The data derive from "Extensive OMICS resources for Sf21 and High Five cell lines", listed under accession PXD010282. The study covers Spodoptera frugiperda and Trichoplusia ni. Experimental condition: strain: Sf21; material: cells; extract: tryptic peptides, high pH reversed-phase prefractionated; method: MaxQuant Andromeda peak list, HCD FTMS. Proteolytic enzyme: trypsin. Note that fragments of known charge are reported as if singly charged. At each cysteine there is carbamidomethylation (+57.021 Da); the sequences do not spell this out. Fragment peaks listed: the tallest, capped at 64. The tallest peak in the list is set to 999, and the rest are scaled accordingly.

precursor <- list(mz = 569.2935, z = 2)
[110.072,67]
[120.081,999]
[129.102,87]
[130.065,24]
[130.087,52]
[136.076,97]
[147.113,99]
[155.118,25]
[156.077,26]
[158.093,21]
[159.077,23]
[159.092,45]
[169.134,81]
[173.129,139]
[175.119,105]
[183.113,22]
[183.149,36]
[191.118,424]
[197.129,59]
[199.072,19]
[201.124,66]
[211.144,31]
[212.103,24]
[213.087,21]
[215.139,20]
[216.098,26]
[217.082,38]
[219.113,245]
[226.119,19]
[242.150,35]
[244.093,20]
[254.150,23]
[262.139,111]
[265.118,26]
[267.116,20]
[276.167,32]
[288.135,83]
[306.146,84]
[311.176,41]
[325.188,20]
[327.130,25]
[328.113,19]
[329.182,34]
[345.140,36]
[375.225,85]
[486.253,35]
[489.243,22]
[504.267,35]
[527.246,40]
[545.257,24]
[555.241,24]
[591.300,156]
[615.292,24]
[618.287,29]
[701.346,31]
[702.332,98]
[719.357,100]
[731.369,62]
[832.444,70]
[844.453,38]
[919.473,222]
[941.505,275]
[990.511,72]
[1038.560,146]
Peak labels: F immonium = 120.081; y1-18 = 129.102; y1-17 = 130.087; y1 = 147.113; int AS = 159.077; int SL-28 = 173.129; int SL-18 = 183.113; a2 = 191.118; int SE-18 = 199.072; int SL = 201.124; int QS = 216.098; int SE = 217.082; b2 = 219.113; int LQ = 242.150; y2 = 262.139; b3-18 = 288.135; b3 = 306.146; int QSE-18 = 327.130; int SLQ = 329.182; int QSE = 345.140; y3 = 375.225; y4-18 = 486.253; y4 = 504.267; y5 = 591.300; y6-18 = 701.346; y6-17 = 702.332; y6 = 719.357; y7 = 832.444; y8 = 919.473; y9 = 990.511
Leading candidate: FASLQSEIDK [99%]
Chemical formula: C50H80N12O18 | Calculated mass: 1136.5714 Da | Precursor mass error: +1.0 ppm | Share of listed intensity explained: 69% | Bond coverage: 9 of 9 | Source protein: Protein BCCIP homolog (LOC118270656, A0A2H1X1Z7) | Residues: 186-195 | Protein's organism: Spodoptera frugiperda | Cleavage: one end was not made by the enzyme | Residues the ladder does not order: none